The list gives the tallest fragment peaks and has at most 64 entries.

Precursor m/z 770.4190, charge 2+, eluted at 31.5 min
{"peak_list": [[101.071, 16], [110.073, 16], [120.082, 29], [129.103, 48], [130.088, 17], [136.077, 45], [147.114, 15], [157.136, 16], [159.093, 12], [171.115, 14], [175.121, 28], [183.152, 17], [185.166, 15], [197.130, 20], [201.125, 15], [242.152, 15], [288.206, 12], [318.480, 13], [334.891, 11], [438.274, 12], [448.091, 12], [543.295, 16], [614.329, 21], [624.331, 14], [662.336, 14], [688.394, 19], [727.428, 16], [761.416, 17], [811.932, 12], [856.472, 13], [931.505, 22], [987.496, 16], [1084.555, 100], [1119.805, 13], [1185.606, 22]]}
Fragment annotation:
y1 +R: 175.121
y5: 614.329
y8 +MEL: 987.496
y9 +P: 1084.555
y10 +T: 1185.606
b3 +AGL: 242.152
b5-H2O: 438.274
a2: 101.071
p-H2O++: 761.416
Best candidate: AGLLTPMELPENVR
Probability: 90%
Theoretical neutral mass: 1538.8127 Da; Matched intensity: 35%; Bond coverage: 6 of 13; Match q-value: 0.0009; Order taken from the database: A1-L3, M7-L9, P10-V13

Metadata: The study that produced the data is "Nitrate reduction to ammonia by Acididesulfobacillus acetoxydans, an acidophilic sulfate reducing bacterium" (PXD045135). The sample material stems from Acididesulfobacillus acetoxydans. Recorded for this sample: strain: DSM 29876; material: cells; medium: anoxic basal medium with glycerol and yeast extract; time: mid-exponential phase; treatment: nitrate as electron acceptor (20 mM nitrate). Cleavage enzyme: trypsin. Instrument and fragmentation method: Orbitrap Exploris 480, HCD.